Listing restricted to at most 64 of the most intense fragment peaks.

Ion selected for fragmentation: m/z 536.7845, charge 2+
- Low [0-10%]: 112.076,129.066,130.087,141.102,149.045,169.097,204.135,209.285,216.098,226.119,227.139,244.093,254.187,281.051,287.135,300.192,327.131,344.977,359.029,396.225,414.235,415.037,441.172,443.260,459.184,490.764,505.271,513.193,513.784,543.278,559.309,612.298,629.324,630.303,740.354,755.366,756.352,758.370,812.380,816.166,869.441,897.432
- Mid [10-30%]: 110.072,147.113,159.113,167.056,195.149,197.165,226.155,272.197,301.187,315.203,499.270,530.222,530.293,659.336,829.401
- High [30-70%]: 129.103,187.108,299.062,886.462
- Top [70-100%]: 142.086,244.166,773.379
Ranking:
* K[Carboxymethyl]LNESQAPK (75%)
Observed mass: 1071.554 Da
Fragment ions: 244.166 is y2, 773.379 is y7, 129.103 is y1-H2O, 886.462 is y8, 159.113 is a1, 315.203 is y3, 147.113 is y1, 226.155 is y2-H2O, 530.293 is y5, 659.336 is y6, 272.197 is a2, 829.401 is b7, 130.087 is y1-NH3, 756.352 is y7-NH3, 244.093 is internal NE, 758.370 is b6, 543.278 is b4, 300.192 is b2, 141.102 is internal AP-CO, 414.235 is b3, 169.097 is internal AP, 216.098 is internal SQ, 459.184 is internal NESQ, 630.303 is b5, 612.298 is b5-H2O, 740.354 is b6-H2O, 812.380 is b7-NH3, 755.366 is y7-H2O, 227.139 is y2-NH3, 869.441 is y8-NH3, 396.225 is b3-H2O, 443.260 is y4, 287.135 is internal SQA

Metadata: The study's record names Caenorhabditis elegans and Homo sapiens. Sample conditions: strain: HEK293; material: cells; extract: anti-HA immunoprecipitate; method: Q Exactive HF, HCD. The proteins underwent trypsin digestion. Ion dissociation was performed by HCD.